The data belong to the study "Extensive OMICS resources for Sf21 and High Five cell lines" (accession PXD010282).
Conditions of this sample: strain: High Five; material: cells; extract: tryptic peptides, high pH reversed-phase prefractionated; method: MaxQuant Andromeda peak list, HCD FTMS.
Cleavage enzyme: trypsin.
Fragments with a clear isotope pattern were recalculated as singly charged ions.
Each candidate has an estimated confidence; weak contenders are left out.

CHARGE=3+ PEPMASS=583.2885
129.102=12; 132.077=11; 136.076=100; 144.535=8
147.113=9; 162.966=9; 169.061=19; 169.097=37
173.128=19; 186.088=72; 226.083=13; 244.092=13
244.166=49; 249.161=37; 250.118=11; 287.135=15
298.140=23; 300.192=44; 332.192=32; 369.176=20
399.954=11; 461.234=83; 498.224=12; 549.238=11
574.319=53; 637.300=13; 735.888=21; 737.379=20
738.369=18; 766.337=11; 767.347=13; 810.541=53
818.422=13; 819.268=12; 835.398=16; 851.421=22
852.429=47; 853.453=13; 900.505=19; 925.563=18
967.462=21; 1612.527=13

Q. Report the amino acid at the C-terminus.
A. K, that is, lysine.

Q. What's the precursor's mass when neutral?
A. With 1.00728 as the proton mass, (m/z − 1.00728) × 3 = 1746.844 Da.

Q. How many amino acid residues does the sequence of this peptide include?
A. It has 16 residues.

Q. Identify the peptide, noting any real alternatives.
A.
1. GQTPAEAELNYLENAK (confidence 99%)

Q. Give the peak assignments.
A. 147.113 (y1); 332.192 (y3); 461.234 (y4); 574.319 (y5); 737.379 (y6); 851.421 (y7); 186.088 (b2); 287.135 (b3); 129.102 (y1-H2O); 169.061 (b2-NH3); 637.300 (b7-H2O); 766.337 (b8-H2O); 169.097 (internal PA); 226.083 (internal EN-H2O); 244.092 (internal EN); 298.140 (internal PAE); 369.176 (internal PAEA); 136.076 (immonium Y)

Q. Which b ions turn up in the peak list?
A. b2 and b3.